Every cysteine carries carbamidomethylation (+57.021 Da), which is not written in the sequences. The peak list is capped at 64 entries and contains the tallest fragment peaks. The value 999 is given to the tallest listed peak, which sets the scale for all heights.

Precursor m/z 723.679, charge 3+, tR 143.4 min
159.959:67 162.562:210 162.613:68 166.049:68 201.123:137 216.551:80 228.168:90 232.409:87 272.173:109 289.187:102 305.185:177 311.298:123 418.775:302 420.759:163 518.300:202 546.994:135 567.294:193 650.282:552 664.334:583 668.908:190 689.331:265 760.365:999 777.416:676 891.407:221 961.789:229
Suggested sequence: KADCTIAMADSDLLDLMTGK
Probability: 90%
Modifications: only the fixed ones
Chemical formula: C89H153N23O33S3
Calculated monoisotopic mass: 2168.0163 Da
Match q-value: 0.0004
Neutral mass: 2168.015 Da
Order not fixed by the main ion series: K1-I6, A9-L13, D15-M17, T18-K20
Fragment annotation:
159.959 67 ?
162.562 210 ?
162.613 68 ?
166.049 68 ?
201.123 137 ?
216.551 80 ?
228.168 90 ?
232.409 87 ?
272.173 109 ?
289.187 102 ?
305.185 177 y(3)+
311.298 123 ?
418.775 302 ?
420.759 163 ?
518.300 202 ?
546.994 135 ?
567.294 193 ?
650.282 552 ?
664.334 583 y(6)+
668.908 190 ?
689.331 265 b(6)+
760.365 999 b(7)+
777.416 676 y(7)+
891.407 221 b(8)+
961.789 229 ?

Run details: The sample was sourced from Carassius carassius. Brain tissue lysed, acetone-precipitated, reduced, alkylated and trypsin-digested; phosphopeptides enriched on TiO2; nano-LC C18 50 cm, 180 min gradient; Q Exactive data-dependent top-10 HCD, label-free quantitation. Recorded for this sample: material: brain; extract: phosphopeptides (TiO2 enrichment). Digestion enzyme: trypsin. Acquired on Q Exactive.